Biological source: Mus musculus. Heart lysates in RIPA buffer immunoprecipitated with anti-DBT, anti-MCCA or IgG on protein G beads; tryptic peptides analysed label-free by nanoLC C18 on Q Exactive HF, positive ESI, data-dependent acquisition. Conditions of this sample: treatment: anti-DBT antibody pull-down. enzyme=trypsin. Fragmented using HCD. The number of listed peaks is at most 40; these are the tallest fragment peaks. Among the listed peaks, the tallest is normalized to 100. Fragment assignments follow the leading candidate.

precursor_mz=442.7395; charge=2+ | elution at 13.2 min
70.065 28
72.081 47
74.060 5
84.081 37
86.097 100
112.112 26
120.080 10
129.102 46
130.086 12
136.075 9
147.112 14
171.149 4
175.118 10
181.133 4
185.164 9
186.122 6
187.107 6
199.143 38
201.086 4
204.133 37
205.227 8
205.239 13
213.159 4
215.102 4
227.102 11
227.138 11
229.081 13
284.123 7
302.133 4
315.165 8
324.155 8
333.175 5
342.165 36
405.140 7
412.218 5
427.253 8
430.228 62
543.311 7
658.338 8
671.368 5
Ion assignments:
147.112	y1
204.133	y2
333.175	y3
430.228	y4
543.311	y5
658.338	y6
227.138	b2
342.165	b3
129.102	y1-H2O
130.086	y1-NH3
186.122	y2-H2O
187.107	y2-NH3
315.165	y3-H2O
412.218	y4-H2O
324.155	b3-H2O
112.112	a1
199.143	a2
227.102	int PE
284.123	int PEG
70.065	immonium P
84.081	immonium K-NH3
86.097	immonium L/I
ID: (+26.02)-LSDIPEGK
Confidence in the match: 90%
Mods: an acetaldehyde adduct on the N-terminus | Monoisotopic mass: 883.4651 Da | Explained intensity: 75% | Measured neutral mass: 883.464 Da | Order taken from the database: L1-S2